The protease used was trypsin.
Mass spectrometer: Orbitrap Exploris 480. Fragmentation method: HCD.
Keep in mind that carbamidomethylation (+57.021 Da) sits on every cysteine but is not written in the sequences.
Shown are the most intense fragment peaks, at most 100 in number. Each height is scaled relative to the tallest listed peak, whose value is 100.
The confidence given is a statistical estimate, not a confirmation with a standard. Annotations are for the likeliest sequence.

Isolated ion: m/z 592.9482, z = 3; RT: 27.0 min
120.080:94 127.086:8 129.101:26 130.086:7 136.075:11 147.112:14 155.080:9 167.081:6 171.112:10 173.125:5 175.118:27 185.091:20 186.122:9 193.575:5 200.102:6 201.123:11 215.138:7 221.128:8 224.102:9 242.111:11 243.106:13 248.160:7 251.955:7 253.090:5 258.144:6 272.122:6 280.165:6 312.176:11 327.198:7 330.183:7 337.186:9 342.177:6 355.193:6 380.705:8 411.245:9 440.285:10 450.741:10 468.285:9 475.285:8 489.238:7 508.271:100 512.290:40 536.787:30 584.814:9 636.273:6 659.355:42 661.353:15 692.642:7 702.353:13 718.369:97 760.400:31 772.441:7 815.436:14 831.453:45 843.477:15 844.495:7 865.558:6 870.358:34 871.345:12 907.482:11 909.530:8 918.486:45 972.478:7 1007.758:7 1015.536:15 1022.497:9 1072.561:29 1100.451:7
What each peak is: {"y(1) +R": 175.118, "y(2) +H": 312.176, "y(3) +V": 411.245, "y(4) +T": 512.290, "y(5) +F": 659.355, "y(5)(2+)": 330.183, "y(6) +T": 760.400, "y(6)(2+)": 380.705, "y(7) +F": 907.482, "y(8) +D": 1022.497, "b(8)": 870.358, "b(6)-18": 636.273, "b(10)-18": 1100.451, "immonium F": 120.080}
Likeliest peptide: VSHDNTTDFTFTVHR (almost certain, 99%)
Modifications: none
Chemical formula: C77H113N23O26
Precursor error: +0.0 ppm
Share of listed intensity explained: 30%
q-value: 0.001
Cleavage: one end was not made by the enzyme
Order not shown by the fragments: V1-T7